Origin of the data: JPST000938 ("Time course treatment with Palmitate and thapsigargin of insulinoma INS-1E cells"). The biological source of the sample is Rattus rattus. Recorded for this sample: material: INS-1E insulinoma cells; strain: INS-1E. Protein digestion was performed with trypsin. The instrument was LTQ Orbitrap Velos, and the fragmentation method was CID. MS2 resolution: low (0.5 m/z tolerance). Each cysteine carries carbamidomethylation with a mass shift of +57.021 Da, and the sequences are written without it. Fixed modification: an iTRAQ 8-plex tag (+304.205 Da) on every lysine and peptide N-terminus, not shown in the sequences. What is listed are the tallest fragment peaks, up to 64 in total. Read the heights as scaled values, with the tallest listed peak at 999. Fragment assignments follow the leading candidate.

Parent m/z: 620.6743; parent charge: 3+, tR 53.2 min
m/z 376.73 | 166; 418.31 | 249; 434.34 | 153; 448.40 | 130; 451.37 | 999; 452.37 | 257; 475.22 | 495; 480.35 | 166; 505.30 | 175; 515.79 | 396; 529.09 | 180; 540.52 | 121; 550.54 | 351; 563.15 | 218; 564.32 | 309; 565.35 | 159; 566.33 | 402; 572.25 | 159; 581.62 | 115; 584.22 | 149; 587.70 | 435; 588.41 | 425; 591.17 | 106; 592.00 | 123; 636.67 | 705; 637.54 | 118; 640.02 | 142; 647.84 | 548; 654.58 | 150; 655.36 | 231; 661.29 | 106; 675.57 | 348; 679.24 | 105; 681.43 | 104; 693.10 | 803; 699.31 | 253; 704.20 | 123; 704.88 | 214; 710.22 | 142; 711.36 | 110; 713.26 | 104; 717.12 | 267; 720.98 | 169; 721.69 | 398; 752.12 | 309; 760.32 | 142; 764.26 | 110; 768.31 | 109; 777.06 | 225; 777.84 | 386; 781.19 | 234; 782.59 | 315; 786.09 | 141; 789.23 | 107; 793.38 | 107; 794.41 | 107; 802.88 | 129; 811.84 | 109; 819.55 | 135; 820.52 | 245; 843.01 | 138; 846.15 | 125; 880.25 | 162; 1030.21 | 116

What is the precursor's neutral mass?
Computed: 1859.001 Da. Method: (m/z − 1.00728) × 3.

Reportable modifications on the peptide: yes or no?
No, there is none to report.

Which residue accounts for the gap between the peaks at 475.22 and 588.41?
The distance between the peaks is 113.19, which fits the residue mass of leucine or isoleucine (L/I), 113.08.

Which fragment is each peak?
475.22: y4 | 588.41: y5 +I | 451.37: y8^2 +ALE | 661.29: b4 | 480.35: b7^2 +QGL | 515.79: b8^2 +A | 636.67: b10^2 +LE | 699.31: y6-18 | 505.30: a2 | 418.31: y3 or b1 | 572.25: b3-18 or b9^2 | 721.69: y14^2 or b12^2

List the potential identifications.
- LDGAQGLALEIGENR: 99%